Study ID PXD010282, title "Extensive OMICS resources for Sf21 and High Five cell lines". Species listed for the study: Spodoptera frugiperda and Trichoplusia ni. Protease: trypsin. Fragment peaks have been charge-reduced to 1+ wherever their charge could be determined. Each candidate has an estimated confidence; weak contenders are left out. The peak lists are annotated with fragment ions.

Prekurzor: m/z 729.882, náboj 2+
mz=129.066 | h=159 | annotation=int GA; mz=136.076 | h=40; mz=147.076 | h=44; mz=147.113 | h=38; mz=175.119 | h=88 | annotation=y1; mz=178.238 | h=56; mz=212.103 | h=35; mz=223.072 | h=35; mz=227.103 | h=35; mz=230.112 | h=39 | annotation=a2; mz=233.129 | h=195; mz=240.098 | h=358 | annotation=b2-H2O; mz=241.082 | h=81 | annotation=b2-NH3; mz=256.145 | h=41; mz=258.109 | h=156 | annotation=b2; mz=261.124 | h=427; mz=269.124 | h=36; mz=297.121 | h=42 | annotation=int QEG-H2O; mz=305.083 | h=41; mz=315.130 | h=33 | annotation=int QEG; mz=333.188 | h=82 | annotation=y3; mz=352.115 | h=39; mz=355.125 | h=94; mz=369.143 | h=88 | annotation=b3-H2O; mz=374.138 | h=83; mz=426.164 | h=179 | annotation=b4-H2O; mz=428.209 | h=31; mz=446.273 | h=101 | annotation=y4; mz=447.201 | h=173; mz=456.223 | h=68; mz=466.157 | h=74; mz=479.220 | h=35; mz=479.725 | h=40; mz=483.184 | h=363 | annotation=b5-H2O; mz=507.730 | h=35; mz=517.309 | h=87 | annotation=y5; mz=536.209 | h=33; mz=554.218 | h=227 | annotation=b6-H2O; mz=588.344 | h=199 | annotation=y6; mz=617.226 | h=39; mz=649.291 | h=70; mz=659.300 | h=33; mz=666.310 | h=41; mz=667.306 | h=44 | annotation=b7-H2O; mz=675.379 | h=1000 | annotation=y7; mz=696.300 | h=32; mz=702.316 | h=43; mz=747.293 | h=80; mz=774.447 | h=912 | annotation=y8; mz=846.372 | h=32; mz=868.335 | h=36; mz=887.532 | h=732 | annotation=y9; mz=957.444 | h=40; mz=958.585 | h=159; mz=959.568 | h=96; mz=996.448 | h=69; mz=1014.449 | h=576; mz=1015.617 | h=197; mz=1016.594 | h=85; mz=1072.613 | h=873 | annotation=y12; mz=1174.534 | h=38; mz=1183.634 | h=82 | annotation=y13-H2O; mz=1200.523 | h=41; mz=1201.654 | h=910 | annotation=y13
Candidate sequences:
  EQEGGALVSAALSAR | 99%
Modifications: none | Share of listed intensity explained: 67% | Cleavages seen: 10 of 14 | Protein match: WD40 repeat-containing protein SMU1 (LOC118270110, A0A9R0D673) | Measured neutral mass: 1457.749 Da